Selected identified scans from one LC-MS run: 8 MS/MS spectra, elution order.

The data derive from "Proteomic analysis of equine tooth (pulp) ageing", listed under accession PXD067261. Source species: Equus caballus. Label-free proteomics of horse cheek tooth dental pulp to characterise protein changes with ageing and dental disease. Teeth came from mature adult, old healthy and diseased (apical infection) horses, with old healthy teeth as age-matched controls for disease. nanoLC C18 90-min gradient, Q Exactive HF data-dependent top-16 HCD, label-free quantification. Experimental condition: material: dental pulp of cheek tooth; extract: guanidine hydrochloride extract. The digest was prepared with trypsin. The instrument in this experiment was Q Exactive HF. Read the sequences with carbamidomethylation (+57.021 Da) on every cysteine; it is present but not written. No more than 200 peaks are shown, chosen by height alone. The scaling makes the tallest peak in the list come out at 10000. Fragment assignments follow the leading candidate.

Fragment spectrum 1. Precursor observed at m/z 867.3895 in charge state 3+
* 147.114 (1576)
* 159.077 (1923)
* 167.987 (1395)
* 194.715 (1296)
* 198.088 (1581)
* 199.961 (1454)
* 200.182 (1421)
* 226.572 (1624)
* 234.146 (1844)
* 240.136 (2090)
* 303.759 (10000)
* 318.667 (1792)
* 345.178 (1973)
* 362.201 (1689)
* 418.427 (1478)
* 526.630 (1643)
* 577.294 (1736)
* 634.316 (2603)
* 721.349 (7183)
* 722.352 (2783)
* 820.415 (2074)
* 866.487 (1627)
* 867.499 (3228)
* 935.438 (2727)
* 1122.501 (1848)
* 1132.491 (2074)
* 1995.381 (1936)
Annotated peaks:
* 147.114 = y1
* 159.077 = internal GT
* 234.146 = y2
* 240.136 = b2-H2O
* 345.178 = y3-NH3
* 362.201 = y3
* 577.294 = y6
* 634.316 = y7
* 721.349 = y8
* 722.352 = y8 M+1
* 820.415 = y9
* 935.438 = y10
* 1132.491 = b9
Candidate: KEEECQQSLGTTSGEDVSGSGAQSK selected as M+1
Probability: 0.90
Modified residues: only the fixed ones
Formula: C101H167N31O47S
Calculated monoisotopic mass: 2598.1351 Da

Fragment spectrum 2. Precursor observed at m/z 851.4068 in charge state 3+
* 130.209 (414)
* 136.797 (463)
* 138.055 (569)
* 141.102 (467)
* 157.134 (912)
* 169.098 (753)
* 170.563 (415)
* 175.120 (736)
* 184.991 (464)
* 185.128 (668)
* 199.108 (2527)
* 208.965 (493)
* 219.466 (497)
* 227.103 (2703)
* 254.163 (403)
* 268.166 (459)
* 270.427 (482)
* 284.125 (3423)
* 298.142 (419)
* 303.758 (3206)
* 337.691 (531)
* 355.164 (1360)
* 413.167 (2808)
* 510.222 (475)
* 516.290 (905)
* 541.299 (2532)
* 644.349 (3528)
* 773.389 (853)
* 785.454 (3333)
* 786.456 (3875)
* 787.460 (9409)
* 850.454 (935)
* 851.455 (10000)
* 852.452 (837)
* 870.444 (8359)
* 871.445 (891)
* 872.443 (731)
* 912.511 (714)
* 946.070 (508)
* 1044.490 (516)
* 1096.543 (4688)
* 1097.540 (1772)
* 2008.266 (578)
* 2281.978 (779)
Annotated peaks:
* 157.134 = a2
* 175.120 = y1
* 185.128 = b2
* 284.125 = internal PAD
* 355.164 = internal APAD
* 413.167 = internal PADE
* 510.222 = internal PADEP
* 516.290 = y5
* 644.349 = y7
* 773.389 = y8
* 870.444 = y9
* 871.445 = y9 M+1
* 872.443 = y9 M+2
* 1096.543 = y11
* 1097.540 = y11 M+1
Candidate: ALETEAAASQAPADEPEPEGAAAQAR selected as M+1
Probability: 0.85
Modified residues: none
Formula: C105H167N31O43
Calculated monoisotopic mass: 2550.1834 Da

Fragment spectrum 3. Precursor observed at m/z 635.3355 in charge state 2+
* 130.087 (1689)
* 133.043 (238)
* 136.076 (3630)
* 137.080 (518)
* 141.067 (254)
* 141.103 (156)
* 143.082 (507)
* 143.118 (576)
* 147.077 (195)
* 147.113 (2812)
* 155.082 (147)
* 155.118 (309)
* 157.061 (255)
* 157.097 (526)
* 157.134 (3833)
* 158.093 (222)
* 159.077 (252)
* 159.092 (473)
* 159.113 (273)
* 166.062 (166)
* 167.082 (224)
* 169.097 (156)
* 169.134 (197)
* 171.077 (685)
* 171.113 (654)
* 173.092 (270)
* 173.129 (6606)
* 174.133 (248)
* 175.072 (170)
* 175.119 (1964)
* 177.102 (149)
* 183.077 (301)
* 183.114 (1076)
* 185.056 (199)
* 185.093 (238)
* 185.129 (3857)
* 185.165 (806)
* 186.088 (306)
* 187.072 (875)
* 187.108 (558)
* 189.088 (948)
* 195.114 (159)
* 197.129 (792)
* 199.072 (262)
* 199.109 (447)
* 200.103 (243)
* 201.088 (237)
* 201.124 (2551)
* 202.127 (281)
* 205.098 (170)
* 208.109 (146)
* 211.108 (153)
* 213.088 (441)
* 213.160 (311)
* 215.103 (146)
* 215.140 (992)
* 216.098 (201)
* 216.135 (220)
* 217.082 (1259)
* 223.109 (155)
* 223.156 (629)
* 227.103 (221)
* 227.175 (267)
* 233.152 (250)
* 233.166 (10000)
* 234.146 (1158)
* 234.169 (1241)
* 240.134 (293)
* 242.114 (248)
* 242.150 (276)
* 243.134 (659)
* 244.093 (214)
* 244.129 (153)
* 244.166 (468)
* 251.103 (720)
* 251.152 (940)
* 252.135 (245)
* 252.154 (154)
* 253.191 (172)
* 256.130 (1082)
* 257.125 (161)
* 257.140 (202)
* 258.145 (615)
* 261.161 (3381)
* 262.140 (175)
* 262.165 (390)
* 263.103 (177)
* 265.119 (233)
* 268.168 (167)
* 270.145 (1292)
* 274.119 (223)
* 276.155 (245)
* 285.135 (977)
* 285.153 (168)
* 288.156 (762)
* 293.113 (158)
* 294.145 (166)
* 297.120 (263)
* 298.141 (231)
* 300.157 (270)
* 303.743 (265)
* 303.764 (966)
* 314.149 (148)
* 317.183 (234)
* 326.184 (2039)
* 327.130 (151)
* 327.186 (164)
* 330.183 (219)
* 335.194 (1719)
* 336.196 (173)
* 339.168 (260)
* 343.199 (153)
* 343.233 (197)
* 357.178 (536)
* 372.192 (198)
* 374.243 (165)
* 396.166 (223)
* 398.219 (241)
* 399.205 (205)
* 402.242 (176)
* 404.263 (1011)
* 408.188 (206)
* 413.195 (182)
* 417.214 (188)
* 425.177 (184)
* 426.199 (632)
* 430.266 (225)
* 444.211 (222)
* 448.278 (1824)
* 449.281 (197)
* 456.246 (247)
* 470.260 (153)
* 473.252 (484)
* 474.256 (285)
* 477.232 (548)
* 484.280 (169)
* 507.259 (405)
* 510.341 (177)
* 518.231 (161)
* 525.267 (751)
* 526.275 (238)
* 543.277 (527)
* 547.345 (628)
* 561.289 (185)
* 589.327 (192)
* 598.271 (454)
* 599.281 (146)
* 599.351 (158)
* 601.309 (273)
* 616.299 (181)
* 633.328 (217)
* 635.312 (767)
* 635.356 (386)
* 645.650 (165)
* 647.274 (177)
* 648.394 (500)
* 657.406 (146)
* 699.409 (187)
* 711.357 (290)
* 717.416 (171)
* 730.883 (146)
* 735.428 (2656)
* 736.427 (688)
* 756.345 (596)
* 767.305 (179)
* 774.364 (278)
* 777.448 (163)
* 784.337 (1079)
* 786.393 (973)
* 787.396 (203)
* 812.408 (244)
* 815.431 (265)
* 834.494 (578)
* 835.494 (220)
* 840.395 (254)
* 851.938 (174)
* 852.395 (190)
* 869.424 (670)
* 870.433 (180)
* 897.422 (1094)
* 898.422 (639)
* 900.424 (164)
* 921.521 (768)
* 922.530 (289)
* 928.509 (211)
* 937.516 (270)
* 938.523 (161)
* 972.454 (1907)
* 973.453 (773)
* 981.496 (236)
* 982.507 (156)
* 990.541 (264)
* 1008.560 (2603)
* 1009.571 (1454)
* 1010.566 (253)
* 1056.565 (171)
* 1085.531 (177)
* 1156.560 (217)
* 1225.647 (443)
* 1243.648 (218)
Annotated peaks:
* 157.134 = a2
* 171.113 = y2-H2O
* 185.129 = b2
* 326.184 = y3
* 327.186 = y3 M+1
* 473.252 = y4
* 474.256 = y4 M+1
* 484.280 = b5
* 543.277 = y10^2
* 601.309 = y5
* 786.393 = y7
* 787.396 = y7 M+1
* 897.422 = y8-H2O
* 898.422 = y8-H2O M+1
* 972.454 = y9
* 973.453 = y9 M+1
* 1085.531 = y10
Candidate: IAIGEGQQFHLG
Probability: 0.90
Modified residues: none
Formula: C57H88N16O17
Calculated monoisotopic mass: 1268.6513 Da
Precursor mass error: +4.0 ppm
Specificity: one end was not made by the enzyme

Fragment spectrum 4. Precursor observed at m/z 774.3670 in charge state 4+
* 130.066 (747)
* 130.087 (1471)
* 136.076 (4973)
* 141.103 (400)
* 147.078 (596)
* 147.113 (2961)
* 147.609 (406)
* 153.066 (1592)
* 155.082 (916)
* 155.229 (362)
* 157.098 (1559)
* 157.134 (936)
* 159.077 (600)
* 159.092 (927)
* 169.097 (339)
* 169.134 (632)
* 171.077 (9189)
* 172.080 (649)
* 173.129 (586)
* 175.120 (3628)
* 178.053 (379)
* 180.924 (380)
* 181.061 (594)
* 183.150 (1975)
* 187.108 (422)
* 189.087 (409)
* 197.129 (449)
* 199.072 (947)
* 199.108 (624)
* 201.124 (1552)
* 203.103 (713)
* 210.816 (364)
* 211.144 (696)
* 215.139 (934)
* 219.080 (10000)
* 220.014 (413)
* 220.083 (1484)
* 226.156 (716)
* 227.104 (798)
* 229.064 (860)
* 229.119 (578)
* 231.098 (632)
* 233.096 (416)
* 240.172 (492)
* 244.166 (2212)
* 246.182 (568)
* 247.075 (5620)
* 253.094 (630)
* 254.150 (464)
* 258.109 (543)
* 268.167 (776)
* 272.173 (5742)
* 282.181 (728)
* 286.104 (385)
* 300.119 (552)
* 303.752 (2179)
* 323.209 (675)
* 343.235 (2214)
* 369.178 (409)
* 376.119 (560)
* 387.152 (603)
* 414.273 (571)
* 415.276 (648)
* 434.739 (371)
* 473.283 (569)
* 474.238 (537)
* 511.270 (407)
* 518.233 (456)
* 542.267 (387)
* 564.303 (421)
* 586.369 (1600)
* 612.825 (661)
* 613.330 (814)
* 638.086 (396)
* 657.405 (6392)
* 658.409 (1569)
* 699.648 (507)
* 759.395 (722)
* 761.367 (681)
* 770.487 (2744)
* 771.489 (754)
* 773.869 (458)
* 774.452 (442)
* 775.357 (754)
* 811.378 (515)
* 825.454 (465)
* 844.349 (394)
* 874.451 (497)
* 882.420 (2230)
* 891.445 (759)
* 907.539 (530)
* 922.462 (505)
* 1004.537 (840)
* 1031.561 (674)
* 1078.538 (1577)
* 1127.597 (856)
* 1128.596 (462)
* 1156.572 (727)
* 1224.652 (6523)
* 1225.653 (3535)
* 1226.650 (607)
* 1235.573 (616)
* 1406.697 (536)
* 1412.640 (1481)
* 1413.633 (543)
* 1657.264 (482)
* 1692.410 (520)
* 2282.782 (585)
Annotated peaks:
* 130.087 = y1-NH3
* 147.113 = y1
* 219.080 = a2
* 220.083 = a2 M+1
* 229.064 = b2-H2O
* 246.182 = y2
* 247.075 = b2
* 268.167 = internal APV
* 323.209 = internal PPK
* 343.235 = y3
* 376.119 = b3
* 414.273 = y4
* 474.238 = internal VKDM
* 564.303 = y10^2
* 612.825 = y11^2
* 613.330 = y11^2 M+1
* 1127.597 = y10
* 1128.596 = y10 M+1
* 1224.652 = y11
* 1225.653 = y11 M+1
* 1226.650 = y11 M+2
Candidate: DMESSTESDMALVKDMVPPKETEEAPVK selected as M+1
Probability: 0.90
Modified residues: none
Formula: C129H213N31O50S3
Calculated monoisotopic mass: 3092.4240 Da

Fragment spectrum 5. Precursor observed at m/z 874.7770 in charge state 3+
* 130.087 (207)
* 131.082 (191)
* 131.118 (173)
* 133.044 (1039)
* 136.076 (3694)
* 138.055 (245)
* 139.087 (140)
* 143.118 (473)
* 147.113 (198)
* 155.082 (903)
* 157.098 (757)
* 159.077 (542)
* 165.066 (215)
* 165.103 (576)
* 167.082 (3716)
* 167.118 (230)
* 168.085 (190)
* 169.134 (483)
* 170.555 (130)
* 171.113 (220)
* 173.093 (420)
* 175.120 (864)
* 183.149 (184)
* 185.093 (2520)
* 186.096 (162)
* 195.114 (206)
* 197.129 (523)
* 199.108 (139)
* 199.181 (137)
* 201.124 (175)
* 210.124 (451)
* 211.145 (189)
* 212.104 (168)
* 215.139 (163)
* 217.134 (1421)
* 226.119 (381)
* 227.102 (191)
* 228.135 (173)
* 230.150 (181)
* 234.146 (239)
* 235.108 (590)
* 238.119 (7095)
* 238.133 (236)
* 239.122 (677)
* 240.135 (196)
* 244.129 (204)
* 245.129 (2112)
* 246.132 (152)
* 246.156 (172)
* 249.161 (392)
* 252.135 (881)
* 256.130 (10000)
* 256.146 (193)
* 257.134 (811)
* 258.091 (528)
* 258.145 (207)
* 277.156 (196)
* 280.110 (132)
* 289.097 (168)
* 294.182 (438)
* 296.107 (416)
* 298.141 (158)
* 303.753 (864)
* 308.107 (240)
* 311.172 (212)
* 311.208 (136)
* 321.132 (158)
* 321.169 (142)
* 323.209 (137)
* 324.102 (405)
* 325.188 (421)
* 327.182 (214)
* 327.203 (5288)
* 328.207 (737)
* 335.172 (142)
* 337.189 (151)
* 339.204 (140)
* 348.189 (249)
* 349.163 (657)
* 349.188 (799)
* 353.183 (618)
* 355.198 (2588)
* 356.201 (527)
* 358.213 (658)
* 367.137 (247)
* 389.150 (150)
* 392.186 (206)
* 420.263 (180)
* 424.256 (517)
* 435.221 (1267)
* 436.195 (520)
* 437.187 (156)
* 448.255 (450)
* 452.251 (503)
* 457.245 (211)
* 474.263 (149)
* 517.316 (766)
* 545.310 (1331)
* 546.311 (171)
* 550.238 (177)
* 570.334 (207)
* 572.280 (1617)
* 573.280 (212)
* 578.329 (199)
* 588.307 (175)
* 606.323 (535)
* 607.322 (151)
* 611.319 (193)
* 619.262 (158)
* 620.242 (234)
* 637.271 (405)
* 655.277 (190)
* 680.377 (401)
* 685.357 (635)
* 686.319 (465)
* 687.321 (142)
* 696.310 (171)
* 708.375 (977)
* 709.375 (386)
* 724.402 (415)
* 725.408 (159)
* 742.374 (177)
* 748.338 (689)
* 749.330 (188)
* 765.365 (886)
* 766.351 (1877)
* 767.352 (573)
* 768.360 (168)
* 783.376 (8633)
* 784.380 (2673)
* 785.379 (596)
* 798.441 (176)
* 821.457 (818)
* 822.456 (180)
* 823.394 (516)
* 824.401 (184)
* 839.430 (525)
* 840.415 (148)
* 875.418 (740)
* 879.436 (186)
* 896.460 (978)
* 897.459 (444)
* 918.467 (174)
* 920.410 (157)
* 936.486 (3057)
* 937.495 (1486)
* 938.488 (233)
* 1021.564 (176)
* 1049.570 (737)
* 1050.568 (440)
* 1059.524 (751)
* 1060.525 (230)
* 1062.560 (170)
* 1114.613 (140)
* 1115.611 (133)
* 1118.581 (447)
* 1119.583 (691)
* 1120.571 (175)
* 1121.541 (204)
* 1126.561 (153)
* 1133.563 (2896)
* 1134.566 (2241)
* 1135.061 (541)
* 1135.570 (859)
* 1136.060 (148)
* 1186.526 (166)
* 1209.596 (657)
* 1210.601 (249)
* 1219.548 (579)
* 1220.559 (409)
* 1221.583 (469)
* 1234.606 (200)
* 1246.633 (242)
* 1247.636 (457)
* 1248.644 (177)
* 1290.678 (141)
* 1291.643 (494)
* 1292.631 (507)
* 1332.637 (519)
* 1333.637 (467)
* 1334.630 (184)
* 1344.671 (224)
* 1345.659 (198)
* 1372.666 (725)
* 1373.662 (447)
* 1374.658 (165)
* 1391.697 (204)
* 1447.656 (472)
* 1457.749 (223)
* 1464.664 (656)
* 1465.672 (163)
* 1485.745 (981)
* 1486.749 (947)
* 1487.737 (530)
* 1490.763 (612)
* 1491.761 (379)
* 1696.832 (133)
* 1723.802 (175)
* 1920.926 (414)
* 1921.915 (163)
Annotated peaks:
* 130.087 = y1-NH3
* 131.082 = internal SA-CO
* 133.044 = imm(C(cam))
* 136.076 = imm(Y)
* 143.118 = internal AV-CO
* 147.113 = y1
* 155.082 = internal PG
* 157.098 = a2
* 159.077 = internal SA
* 167.082 = b2-H2O
* 167.118 = internal PP-CO
* 168.085 = b2-H2O M+1
* 169.134 = internal VP-CO
* 171.113 = internal AV
* 183.149 = internal IP-CO
* 185.093 = b2
* 186.096 = b2 M+1
* 195.114 = internal PP
* 197.129 = internal VP
* 211.145 = internal IP
* 212.104 = internal PN
* 228.135 = a3
* 234.146 = y2
* 238.119 = b3-H2O
* 239.122 = b3-H2O M+1
* 240.135 = internal SAV-H2O
* 249.161 = internal YL-CO
* 252.135 = internal PPG
* 256.130 = b3
* 257.134 = b3 M+1
* 258.145 = internal SAV
* 277.156 = internal YL
* 294.182 = internal VPP
* 296.107 = internal CY-CO
* 324.102 = internal CY
* 325.188 = internal IPN
* 327.203 = a4
* 328.207 = a4 M+1
* 337.189 = b4-H2O
* 348.189 = y3
* 349.163 = internal PNH
* 349.188 = internal PPGP
* 355.198 = b4
* 356.201 = b4 M+1
* 389.150 = internal DLC
* 392.186 = internal YLD
* 424.256 = a5
* 435.221 = y4
* 436.195 = internal PNHS
* 437.187 = internal LCY
* 448.255 = internal PGPPV
* 452.251 = b5
* 457.245 = internal PPVY
* 545.310 = internal PPGPPV
* 546.311 = internal PPGPPV M+1
* 550.238 = internal PNHSN
* 572.280 = y5
* 573.280 = y5 M+1
* 578.329 = a7
* 588.307 = internal PVYLD
* 606.323 = b7
* 607.322 = b7 M+1
* 611.319 = internal PGPPVY
* 637.271 = internal PNHSNS
* 685.357 = internal PPVYLD
* 686.319 = y6
* 687.321 = y6 M+1
* 765.365 = y7-H2O
* 766.351 = y7-NH3
* 767.352 = y7-NH3 M+1
* 768.360 = y7-NH3 M+2
* 783.376 = y7
* 784.380 = y7 M+1
* 785.379 = y7 M+2
* 879.436 = y8-NH3
* 896.460 = y8
* 897.459 = y8 M+1
* 1059.524 = y9
* 1060.525 = y9 M+1
* 1062.560 = b11
* 1219.548 = y10
* 1220.559 = y10 M+1
* 1290.678 = b13
* 1332.637 = y11
* 1333.637 = y11 M+1
* 1334.630 = y11 M+2
* 1447.656 = y12
* 1723.802 = y14
Candidate: PSAVPPGPPVYLDLCYIPNHSNSK
Probability: 0.99
Modified residues: only the fixed ones
Formula: C119H180N30O35S
Calculated monoisotopic mass: 2621.2948 Da
Precursor mass error: +5.5 ppm

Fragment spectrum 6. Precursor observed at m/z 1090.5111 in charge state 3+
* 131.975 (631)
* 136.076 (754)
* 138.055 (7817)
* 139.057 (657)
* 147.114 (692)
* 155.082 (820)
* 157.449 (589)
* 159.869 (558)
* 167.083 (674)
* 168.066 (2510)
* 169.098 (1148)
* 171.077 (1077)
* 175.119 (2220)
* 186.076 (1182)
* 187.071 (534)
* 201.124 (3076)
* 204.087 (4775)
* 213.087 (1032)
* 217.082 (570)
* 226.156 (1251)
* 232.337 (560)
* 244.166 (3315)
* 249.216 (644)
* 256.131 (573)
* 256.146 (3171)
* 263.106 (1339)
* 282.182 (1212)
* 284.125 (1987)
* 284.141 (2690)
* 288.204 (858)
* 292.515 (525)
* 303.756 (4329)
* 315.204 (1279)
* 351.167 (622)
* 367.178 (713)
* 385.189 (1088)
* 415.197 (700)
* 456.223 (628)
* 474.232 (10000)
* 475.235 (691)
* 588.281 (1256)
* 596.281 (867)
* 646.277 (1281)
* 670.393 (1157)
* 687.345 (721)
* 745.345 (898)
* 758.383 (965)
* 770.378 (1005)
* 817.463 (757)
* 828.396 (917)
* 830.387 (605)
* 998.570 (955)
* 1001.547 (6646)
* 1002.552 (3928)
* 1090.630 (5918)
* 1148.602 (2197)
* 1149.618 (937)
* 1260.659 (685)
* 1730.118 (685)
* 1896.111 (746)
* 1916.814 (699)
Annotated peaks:
* 147.114 = y1
* 187.071 = b2
* 226.156 = y2-H2O
* 244.166 = y2
* 256.131 = a3
* 284.125 = b3
* 315.204 = y3
* 367.178 = internal PWT-H2O
* 385.189 = internal PWT
* 456.223 = internal APWT
* 588.281 = internal PSFGAQ
* 670.393 = y7
* 817.463 = y8
* 1001.547 = y10
* 1002.552 = y10 M+1
* 1148.602 = y11
Candidate: DAPWTANSSEKAPDMSSSEEFPSFGAQVAPK selected as M+1
Probability: 0.85
Next best: DAPWTAN(+0.98)SSEKAPDMSSSEEFPSFGAQVAPK 0.05
A deamidated peptide is hard to tell from a heavier isotope of the unmodified one.
Modified residues: none
Formula: C142H210N36O51S
Calculated monoisotopic mass: 3267.4666 Da

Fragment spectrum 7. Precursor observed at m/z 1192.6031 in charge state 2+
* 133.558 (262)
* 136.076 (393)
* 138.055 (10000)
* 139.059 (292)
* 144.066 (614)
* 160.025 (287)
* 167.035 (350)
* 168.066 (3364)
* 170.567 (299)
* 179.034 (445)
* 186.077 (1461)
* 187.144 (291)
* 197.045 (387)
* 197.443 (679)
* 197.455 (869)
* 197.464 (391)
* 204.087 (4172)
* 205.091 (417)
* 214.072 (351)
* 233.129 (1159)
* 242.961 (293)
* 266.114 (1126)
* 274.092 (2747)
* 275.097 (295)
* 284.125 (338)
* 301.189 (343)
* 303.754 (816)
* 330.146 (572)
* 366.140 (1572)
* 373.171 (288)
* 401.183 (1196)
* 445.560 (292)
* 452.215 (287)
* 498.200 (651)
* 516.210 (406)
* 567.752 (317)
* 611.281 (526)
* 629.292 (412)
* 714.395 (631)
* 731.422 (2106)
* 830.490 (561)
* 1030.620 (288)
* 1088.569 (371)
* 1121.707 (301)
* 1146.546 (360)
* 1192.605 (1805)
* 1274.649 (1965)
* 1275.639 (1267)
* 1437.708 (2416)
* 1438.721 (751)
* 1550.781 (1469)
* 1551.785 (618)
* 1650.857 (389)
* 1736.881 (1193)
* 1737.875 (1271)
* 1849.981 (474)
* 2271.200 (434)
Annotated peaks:
* 136.076 = imm(Y)
* 266.114 = b3-H2O
* 284.125 = b3
* 516.210 = b5-H2O
* 629.292 = b6-H2O
* 714.395 = y6-NH3
* 731.422 = y6
* 830.490 = y7
* 1088.569 = y9
* 1274.649 = y11
* 1437.708 = y12
* 1438.721 = y12 M+1
* 1550.781 = y13
* 1551.785 = y13 M+1
* 1736.881 = y15
* 1737.875 = y15 M+1
* 1849.981 = y16
Candidate: EGPYSISVLYGEEEVPRSPFK selected as M+1
Probability: 0.90
Modified residues: none
Formula: C109H163N25O35
Calculated monoisotopic mass: 2382.1743 Da

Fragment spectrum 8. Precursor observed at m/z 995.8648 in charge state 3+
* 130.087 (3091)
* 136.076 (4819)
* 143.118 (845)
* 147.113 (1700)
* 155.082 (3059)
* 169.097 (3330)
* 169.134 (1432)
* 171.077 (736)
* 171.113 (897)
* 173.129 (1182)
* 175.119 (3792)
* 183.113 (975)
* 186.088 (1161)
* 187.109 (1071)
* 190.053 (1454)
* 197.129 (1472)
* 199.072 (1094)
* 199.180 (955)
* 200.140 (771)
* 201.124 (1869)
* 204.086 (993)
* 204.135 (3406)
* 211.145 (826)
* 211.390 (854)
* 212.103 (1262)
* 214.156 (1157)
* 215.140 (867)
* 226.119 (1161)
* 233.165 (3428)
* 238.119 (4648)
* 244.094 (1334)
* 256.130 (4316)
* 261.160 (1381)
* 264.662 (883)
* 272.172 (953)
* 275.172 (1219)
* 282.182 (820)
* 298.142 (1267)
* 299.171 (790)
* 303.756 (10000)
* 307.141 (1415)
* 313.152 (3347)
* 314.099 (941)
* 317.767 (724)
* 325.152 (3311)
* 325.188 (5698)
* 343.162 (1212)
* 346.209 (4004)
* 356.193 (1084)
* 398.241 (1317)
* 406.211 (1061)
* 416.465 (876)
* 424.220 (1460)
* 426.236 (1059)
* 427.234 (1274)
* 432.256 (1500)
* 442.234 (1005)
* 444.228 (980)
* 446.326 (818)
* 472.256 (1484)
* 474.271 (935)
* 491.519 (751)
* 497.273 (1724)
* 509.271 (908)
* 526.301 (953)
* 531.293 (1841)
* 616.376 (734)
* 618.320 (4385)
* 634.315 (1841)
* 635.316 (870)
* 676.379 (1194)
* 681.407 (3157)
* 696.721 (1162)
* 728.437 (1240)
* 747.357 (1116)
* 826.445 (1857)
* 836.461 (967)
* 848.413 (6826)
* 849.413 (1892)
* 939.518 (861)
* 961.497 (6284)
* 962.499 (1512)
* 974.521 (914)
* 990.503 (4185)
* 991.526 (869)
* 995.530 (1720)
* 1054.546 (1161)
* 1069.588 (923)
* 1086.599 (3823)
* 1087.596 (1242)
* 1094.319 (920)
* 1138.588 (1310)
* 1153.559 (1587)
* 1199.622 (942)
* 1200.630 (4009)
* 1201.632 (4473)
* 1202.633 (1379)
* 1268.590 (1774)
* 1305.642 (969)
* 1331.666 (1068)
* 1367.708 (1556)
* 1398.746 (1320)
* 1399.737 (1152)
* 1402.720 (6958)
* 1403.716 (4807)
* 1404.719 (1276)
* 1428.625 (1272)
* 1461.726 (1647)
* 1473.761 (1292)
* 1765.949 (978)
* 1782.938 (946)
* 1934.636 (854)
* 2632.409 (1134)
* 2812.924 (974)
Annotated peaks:
* 130.087 = y1-NH3
* 147.113 = y1
* 187.109 = y2-NH3
* 204.135 = y2
* 226.119 = internal APG
* 233.165 = a2
* 238.119 = internal PAS-H2O
* 256.130 = internal PAS
* 261.160 = b2
* 275.172 = y3
* 282.182 = internal LPA
* 313.152 = internal PASG
* 325.188 = internal PVQ
* 343.162 = internal PGTS
* 346.209 = y4
* 426.236 = internal PASGI
* 442.234 = internal PGTSV
* 472.256 = internal FPVQ
* 474.271 = y5
* 497.273 = internal PASGIA
* 531.293 = y6
* 618.320 = y7
* 747.357 = y8
* 848.413 = y9
* 849.413 = y9 M+1
* 961.497 = y10
* 962.499 = y10 M+1
* 995.530 = precursor^3
* 1086.599 = b10
* 1087.596 = b10 M+1
* 1200.630 = y26^2
* 1398.746 = b14
* 1399.737 = b14 M+1
* 1402.720 = y15
* 1403.716 = y15 M+1
* 1404.719 = y15 M+2
* 1473.761 = y16
Candidate: LFPVQFSGPLPASGIAPGTSVLTESGQAAGK selected as M+1
Probability: 0.99
Modified residues: none
Formula: C135H214N34O42
Calculated monoisotopic mass: 2983.5655 Da